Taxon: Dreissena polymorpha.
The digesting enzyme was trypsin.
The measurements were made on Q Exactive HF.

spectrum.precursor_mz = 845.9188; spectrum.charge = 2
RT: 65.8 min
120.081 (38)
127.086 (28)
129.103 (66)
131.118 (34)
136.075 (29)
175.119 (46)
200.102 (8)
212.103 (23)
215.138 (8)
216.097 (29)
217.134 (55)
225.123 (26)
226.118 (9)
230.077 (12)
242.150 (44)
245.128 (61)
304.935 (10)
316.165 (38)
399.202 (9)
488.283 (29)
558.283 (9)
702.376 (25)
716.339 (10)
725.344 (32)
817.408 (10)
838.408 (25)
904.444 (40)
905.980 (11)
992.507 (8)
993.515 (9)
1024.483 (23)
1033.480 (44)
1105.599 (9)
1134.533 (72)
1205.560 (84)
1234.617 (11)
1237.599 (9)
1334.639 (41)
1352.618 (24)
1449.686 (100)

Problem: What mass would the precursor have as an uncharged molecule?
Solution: The calculation (m/z − 1.00728) × 2 returns 1689.823 Da.

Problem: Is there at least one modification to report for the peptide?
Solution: No.

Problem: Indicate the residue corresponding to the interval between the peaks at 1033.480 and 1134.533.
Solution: The interval measures 101.053 and matches threonine (T), residue mass 101.048.

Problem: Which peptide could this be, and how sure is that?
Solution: LQPFATESDVDEALR [99%]

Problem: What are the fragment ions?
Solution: 1449.686 is y13; 1205.560 is y11; 1134.533 is y10; 245.128 is int. PF; 217.134 is int. PF-28; 175.119 is y1; 242.150 is b2; 1033.480 is y9; 1334.639 is y12-18; 904.444 is y8; 316.165 is int. PFA; 120.081 is imm(F); 725.344 is y13^2+; 488.283 is y4; 225.123 is b2-17; 702.376 is y6; 1352.618 is y12; 817.408 is y7; 716.339 is y13-18^2+; 226.118 is int. QP